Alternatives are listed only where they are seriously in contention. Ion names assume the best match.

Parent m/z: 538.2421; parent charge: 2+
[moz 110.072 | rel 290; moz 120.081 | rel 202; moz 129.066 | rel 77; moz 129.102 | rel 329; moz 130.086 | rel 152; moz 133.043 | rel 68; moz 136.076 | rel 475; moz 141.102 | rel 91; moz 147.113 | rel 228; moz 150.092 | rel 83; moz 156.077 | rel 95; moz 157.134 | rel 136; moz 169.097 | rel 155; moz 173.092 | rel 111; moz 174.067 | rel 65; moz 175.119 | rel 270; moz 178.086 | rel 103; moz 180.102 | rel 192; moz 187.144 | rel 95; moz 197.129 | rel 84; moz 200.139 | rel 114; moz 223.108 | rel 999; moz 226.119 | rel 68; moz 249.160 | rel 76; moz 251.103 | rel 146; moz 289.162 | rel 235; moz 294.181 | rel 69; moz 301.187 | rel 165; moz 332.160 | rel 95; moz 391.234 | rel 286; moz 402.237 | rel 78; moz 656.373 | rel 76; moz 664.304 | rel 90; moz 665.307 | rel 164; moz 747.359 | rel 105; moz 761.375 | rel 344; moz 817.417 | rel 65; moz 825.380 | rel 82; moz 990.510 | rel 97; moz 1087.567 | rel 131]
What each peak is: 147.11: y1; 294.18: y2; 391.23: y3; 825.38: y7; 251.10: b2; 129.10: y1-H2O; 130.09: y1-NH3; 223.11: a2; 120.08: immonium F; 136.08: immonium Y
Top candidate: SYDATM(+15.99)PFK
Estimated confidence: secure
Molecular formula: C48H70N10O16S
Calculated monoisotopic mass: 1074.4692 Da
Precursor error: +0.4 ppm
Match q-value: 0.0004
Precursor neutral mass: 1074.470 Da
Residues the ladder does not order: S1-Y2, D3-M6

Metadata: Species in the dataset: Spodoptera frugiperda and Trichoplusia ni. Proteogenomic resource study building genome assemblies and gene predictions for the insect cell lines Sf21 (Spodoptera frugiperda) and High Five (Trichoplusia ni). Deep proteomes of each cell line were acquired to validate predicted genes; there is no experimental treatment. Conditions of this sample: strain: Sf21; material: cells; extract: tryptic peptides, high pH reversed-phase prefractionated; method: MaxQuant Andromeda peak list, HCD FTMS. Digestion protease: trypsin. Charge deconvolution was applied to those fragments whose charge was readable.